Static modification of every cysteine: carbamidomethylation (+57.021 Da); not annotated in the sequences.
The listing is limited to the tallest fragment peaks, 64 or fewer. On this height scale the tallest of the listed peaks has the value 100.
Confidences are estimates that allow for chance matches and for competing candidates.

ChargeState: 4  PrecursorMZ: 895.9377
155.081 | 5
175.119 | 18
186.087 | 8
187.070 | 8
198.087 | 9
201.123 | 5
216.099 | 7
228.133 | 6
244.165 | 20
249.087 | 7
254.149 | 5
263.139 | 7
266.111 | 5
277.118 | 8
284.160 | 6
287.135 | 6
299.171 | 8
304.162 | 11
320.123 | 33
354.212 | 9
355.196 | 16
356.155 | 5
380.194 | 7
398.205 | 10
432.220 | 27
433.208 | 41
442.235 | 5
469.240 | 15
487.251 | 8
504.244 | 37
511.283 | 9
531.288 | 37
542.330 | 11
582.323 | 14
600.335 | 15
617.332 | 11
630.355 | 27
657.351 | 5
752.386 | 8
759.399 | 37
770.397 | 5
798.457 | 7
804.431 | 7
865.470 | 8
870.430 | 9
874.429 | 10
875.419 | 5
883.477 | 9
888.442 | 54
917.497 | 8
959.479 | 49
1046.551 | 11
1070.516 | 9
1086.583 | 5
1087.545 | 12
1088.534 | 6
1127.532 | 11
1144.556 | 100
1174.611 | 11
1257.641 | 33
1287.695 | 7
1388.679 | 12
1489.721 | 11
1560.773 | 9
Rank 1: ASGASILSTLANLEGEETFEATMLGQAEEVVQER, probability 99%
Monoisotopic mass: 3579.7250 Da
Precursor mass error: -0.9 ppm
Explained intensity: 63%
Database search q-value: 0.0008
Observed mass: 3579.722 Da
Residues whose order the peaks leave open: A1-G3, S5-I6, S8-N12, L13-E20
Explained peaks:
  175.119 y1
  186.087 internal-AN
  187.070 internal-EG
  198.087 b3-H2O
  201.123 internal-SI
  216.099 b3
  228.133 internal-NL
  277.118 internal-FE
  287.135 b4
  299.171 internal-LAN
  304.162 y2
  356.155 b5-H2O
  432.220 y3
  469.240 b6-H2O
  487.251 b6
  531.288 y4
  582.323 b7-H2O
  600.335 b7
  630.355 y5
  759.399 y6
  770.397 b9-H2O
  870.430 y7-H2O
  888.442 y7
  959.479 y8
  1070.516 y9-NH3
  1086.583 b12
  1087.545 y9
  1127.532 y10-NH3
  1144.556 y10
  1257.641 y11
  1388.679 y12
  1489.721 y13
  1560.773 y14

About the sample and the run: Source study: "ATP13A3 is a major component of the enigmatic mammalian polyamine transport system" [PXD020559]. This sample is of Cricetulus griseus origin. Sample details: strain: CHO cells; material: cells; extract: membrane fraction. Proteolysis was carried out with trypsin. These spectra were measured on Q Exactive HF. Fragment m/z values are singly charged equivalents where a charge could be assigned, and as recorded otherwise.